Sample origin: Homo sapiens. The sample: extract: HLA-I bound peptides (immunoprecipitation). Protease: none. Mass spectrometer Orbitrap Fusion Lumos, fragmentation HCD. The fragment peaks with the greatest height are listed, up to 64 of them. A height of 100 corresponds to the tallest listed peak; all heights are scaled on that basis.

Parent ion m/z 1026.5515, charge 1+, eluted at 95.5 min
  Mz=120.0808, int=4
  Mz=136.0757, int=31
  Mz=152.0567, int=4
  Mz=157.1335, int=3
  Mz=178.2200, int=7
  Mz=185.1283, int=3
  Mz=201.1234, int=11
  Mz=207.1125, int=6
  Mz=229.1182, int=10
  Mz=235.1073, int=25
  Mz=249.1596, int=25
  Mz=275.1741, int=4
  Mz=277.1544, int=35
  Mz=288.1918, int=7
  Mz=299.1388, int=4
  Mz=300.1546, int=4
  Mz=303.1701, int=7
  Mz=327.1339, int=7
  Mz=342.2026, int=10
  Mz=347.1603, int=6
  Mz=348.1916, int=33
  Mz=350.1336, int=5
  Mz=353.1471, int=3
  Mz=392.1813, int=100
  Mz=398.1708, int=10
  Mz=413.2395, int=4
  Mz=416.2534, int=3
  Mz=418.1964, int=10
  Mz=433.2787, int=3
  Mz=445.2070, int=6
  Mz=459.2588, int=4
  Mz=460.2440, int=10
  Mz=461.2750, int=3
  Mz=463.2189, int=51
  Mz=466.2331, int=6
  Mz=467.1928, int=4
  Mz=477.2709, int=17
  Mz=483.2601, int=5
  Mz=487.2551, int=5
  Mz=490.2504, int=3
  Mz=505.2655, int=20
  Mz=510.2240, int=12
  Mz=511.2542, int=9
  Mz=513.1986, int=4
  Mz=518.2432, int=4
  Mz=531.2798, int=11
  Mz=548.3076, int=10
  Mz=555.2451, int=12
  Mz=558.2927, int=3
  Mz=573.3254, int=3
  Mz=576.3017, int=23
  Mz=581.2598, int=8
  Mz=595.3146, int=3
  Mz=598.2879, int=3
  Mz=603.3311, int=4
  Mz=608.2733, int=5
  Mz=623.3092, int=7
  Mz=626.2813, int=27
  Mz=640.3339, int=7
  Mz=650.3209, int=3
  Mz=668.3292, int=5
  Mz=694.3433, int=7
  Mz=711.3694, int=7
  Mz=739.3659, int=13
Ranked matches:
1. YLDIYAIGV | secure
Mods: none
Theoretical neutral mass: 1025.5433 Da
Precursor mass error: +0.9 ppm
Backbone bonds with an ion: 5 of 8
Taxon: Homo sapiens
Observed mass: 1025.544 Da
Order not shown by the fragments: Y1-L2, I7-V9
Annotated peaks:
| m/z | ion |
|---|---|
| 136.0757 | imm. Y |
| 249.1596 | a2+ |
| 277.1544 | b2+ |
| 288.1918 | y3+ |
| 342.2026 | int. LDI |
| 348.1916 | int. IYA |
| 392.1813 | b3+ |
| 461.2750 | int. IYAI |
| 463.2189 | int. DIYA |
| 477.2709 | a4+ |
| 487.2551 | b4-H2O+ |
| 505.2655 | b4+ |
| 640.3339 | a5+ |
| 650.3209 | b5-H2O+ |
| 668.3292 | b5+ |
| 711.3694 | a6+ |
| 739.3659 | b6+ |